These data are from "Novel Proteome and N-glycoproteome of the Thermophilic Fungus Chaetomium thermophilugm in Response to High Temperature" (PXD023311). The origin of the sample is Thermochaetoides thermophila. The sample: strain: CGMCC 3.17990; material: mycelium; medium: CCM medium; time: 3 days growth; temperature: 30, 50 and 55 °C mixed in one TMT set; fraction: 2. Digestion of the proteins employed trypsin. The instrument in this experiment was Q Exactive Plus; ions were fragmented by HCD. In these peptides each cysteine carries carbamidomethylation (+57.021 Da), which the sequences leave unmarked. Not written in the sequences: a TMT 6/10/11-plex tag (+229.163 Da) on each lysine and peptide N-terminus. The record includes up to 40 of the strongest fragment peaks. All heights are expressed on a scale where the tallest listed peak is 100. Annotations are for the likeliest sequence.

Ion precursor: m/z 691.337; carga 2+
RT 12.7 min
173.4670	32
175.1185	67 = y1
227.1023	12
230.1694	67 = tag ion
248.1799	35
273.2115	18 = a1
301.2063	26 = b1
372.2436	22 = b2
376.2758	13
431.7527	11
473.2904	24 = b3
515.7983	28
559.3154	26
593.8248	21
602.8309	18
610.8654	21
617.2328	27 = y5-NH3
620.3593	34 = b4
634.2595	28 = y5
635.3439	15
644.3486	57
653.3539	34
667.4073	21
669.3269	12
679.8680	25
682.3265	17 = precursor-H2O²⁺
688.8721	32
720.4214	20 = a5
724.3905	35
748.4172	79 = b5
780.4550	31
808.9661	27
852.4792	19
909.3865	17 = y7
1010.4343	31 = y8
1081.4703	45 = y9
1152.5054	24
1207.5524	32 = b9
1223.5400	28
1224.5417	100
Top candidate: AATFQPCSDR - 99%
Elemental formula: C55[13C]4H93N16[15N]O19S
Matched intensity: 45%
Backbone bonds with an ion: 6 of 9
Protein: Glucoamylase (CTHT_0002240, G0RZA2)
Protein positions: 335-344
Taxon: Chaetomium thermophilum
Neutral mass: 1380.659 Da
Termini: one end was not made by the enzyme
Stretches of unproven order: P6-D9